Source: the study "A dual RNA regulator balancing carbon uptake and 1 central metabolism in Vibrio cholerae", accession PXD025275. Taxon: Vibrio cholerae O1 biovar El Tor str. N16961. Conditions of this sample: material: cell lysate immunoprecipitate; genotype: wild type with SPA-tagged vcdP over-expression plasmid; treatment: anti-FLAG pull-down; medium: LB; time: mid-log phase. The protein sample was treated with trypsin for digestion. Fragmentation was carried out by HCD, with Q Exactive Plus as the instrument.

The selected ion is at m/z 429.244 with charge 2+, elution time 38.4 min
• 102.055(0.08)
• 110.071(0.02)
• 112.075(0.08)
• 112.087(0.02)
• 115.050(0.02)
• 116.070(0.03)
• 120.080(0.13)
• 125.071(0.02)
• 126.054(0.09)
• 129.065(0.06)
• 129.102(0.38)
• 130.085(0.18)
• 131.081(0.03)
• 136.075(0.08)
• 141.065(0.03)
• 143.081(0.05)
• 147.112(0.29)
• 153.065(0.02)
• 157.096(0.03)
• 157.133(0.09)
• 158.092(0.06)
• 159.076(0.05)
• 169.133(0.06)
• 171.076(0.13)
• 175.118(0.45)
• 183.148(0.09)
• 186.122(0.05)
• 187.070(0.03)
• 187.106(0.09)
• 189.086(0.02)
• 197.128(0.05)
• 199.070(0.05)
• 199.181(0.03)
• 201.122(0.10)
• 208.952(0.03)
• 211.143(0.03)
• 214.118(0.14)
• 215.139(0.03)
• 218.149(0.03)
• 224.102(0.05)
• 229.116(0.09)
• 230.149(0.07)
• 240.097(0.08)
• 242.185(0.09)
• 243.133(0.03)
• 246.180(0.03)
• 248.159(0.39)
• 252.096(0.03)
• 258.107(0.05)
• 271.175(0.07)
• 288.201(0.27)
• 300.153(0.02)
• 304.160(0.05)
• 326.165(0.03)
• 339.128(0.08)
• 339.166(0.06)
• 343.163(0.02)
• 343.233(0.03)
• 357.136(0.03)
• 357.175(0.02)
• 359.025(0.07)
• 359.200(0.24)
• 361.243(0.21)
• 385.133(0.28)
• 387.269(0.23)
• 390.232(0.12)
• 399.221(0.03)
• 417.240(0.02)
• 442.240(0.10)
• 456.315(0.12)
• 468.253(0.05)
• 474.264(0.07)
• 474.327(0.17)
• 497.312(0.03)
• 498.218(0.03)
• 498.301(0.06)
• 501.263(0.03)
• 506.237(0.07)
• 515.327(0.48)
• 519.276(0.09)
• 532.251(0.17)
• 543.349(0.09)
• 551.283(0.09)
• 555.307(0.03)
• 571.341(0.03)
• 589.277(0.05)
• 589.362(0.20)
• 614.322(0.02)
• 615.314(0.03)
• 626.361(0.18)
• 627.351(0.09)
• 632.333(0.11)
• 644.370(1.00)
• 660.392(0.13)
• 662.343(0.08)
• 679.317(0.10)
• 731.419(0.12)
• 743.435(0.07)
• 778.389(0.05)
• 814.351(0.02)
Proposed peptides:
- GGVEQVIR 99%
PTMs: none | Elemental formula: C36H64N12O12 | Monoisotopic mass: 856.4767 Da | Cleavages seen: 6 of 7 | From protein: Lipopolysaccharide biosynthesis protein RfbV (VC_0259, H9L4P1) | Position in protein: 56-63
Peak labels: E immonium = 102.055, R-NH3 immonium = 112.087, b2 = 115.050, y1-NH3 = 158.092, y1 = 175.118, a3 = 186.122, b3 = 214.118, y2-NH3 = 271.175, y2 = 288.201, internal VEQ-H2O = 339.166, b4 = 343.163, internal VEQ = 357.175, y3 = 387.269, y4-NH3 = 498.301, y4 = 515.327, y5-H2O = 626.361, y5-NH3 = 627.351, y5 = 644.370, y6 = 743.435